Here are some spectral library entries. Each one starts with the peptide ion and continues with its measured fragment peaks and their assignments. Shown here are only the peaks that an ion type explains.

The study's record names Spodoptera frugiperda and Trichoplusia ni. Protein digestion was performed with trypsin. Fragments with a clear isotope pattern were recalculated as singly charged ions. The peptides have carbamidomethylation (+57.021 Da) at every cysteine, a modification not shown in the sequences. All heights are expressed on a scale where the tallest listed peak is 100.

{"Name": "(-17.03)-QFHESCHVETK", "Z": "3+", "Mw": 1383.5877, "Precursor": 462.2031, "ions": [[110.072, 100, "Imm-H"], [120.081, 10, "Imm-F"], [129.102, 54, "y1-H2O"], [130.086, 28, "y1-NH3"], [133.043, 4, "Imm-C(cam)"], [147.113, 36, "y1"], [229.118, 4, "int(VE)"], [230.150, 6, "y2-H2O"], [231.114, 9, "a2"], [237.135, 4, "int(HV)"], [248.160, 21, "y2"], [267.108, 4, "int(HE)"], [359.193, 13, "y3-H2O"], [368.171, 11, "a3"], [377.204, 6, "y3"], [396.167, 21, "b3"], [476.272, 7, "y4"], [525.209, 13, "b4"], [612.240, 11, "b5"], [613.332, 8, "y5"], [744.276, 4, "a6"], [754.258, 7, "b6-H2O"], [772.270, 5, "b6"], [860.393, 3, "y7"], [881.336, 50, "a7"], [909.330, 26, "b7"], [980.403, 6, "a8"], [1008.398, 5, "b8"], [1126.492, 9, "y9"], [1137.441, 6, "b9"]]}
Confidence: very high

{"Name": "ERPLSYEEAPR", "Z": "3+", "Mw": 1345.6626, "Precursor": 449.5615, "ions": [[112.087, 3, "Imm-R-NH3"], [136.076, 100, "Imm-Y"], [136.589, 4, "y2²⁺"], [141.102, 3, "int(AP-CO)"], [158.092, 4, "y1-NH3"], [169.097, 7, "int(AP)"], [175.119, 24, "y1"], [183.149, 5, "int(PL-CO)"], [211.144, 2, "int(PL)"], [255.145, 26, "y2-NH3"], [265.118, 5, "int(YE-CO)"], [268.140, 4, "b2-H2O"], [269.124, 14, "b2-NH3"], [272.171, 25, "y2"], [286.151, 13, "b2"], [293.112, 3, "int(YE)"], [326.181, 4, "y3-NH3"], [343.208, 30, "y3"], [365.193, 3, "b3-H2O"], [454.237, 8, "y4-H2O"], [468.293, 7, "a4"], [472.251, 43, "y4"], [478.276, 3, "b4-H2O"], [496.288, 11, "b4"], [555.325, 11, "a5"], [565.310, 31, "b5-H2O"], [583.325, 33, "b5"], [601.294, 29, "y5"], [718.385, 19, "a6"], [728.370, 4, "b6-H2O"], [746.383, 12, "b6"], [764.355, 5, "y6"], [847.428, 3, "a7"], [875.425, 5, "b7"]]}
Confidence: very high

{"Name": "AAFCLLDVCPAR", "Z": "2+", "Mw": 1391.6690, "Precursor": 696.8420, "ions": [[115.087, 7, "a2"], [120.081, 100, "Imm-F"], [133.043, 15, "Imm-C(cam)"], [143.081, 7, "b2"], [169.097, 3, "int(PA)"], [175.119, 18, "y1"], [246.127, 10, "int(CL-CO)"], [274.122, 8, "int(CL)"], [290.149, 9, "b3"], [308.106, 14, "int(FC)"], [326.181, 13, "y3-NH3"], [343.208, 15, "y3"], [359.172, 6, "y6²⁺"], [379.143, 4, "int(AFC)"], [421.187, 7, "int(FCL)"], [486.211, 4, "y4-NH3"], [492.223, 4, "int(AFCL)"], [503.240, 18, "y4"], [534.274, 5, "int(FCLL)"], [602.307, 38, "y5"], [717.335, 42, "y6"], [830.417, 46, "y7"], [943.501, 34, "y8"], [1103.531, 19, "y9"]]}
Confidence: very high